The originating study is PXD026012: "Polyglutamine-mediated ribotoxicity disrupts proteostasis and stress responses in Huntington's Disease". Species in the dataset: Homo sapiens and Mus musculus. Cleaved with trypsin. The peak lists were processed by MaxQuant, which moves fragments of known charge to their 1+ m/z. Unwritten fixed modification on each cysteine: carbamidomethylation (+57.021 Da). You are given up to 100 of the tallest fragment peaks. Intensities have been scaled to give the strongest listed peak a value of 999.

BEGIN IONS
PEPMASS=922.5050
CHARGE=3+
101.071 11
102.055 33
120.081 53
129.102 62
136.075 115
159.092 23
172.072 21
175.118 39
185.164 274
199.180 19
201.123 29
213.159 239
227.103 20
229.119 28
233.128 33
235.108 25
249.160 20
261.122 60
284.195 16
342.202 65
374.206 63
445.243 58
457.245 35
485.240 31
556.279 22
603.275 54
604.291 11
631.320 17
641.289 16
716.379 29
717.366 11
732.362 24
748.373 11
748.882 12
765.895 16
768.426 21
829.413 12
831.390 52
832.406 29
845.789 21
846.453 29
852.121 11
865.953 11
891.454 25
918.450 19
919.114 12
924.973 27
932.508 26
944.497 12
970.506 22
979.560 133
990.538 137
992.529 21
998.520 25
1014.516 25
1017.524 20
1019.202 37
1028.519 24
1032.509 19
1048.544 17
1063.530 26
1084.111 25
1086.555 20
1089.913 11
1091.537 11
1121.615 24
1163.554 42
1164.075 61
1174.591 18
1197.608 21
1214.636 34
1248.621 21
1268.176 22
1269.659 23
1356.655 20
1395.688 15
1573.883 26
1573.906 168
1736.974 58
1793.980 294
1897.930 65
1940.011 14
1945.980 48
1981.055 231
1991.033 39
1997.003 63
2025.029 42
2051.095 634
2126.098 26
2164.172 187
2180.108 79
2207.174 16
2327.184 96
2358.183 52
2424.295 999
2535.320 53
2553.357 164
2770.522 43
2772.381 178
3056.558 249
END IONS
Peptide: IVEPYIAWGYPNLKSVNELIYKR
Conf.: 90%
Modifications: none; Precursor mass error: -0.7 ppm; Matched intensity: 59%; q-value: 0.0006; Precursor neutral mass: 2764.493 Da
Ions assigned: 102.055 immonium E, 136.075 immonium Y, 159.092 immonium W, 175.118 y1, 185.164 a2, 201.123 int(VE-CO), 213.159 b2, 227.103 int(EP), 229.119 int(VE), 233.128 int(PY-CO), 261.122 int(PY), 342.202 b3, 374.206 int(PYI), 445.243 int(PYIA), 631.320 int(PYIAW), 768.426 b7-H2O, 990.538 y16++, 1017.524 y17-NH3++, 1028.519 b18-H2O++, 1121.615 y9, 1174.591 b10-H2O, 1268.176 y21-H2O++, 1573.906 y13, 1736.974 y14, 1793.980 y15, 2051.095 y17, 2164.172 y18, 2424.295 y20, 2535.320 y21-H2O, 2553.357 y21